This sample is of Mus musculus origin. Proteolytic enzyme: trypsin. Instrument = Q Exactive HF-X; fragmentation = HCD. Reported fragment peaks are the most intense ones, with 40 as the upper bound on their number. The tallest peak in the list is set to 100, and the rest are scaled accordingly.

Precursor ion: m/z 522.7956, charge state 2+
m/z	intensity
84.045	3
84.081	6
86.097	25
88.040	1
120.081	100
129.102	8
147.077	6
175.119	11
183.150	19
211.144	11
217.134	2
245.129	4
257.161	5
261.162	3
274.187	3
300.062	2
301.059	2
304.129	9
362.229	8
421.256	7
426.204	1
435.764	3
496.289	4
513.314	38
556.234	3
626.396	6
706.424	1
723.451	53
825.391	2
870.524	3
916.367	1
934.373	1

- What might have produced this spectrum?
  #1 SSFPLPQLR (prob. 0.99)

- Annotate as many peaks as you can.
  120.08 -> imm F | 723.45 -> y6 | 513.31 -> y4 | 86.10 -> imm L/I | 183.15 -> PL-CO internal | 211.14 -> PL internal | 175.12 -> y1 | 304.13 -> b3-H2O | 362.23 -> y6++ | 626.40 -> y5 | 147.08 -> a2 | 257.16 -> y4++ | 245.13 -> FP internal | 496.29 -> y4-NH3 | 435.76 -> y7++ | 870.52 -> y7 | 84.05 -> imm Q-NH3 | 217.13 -> FP-CO internal | 706.42 -> y6-NH3

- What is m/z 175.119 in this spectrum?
  Peak m/z 175.119 -> y1: the last residue (R), charge 1+.

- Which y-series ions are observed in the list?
  y1, y4, y5, y6 and y7.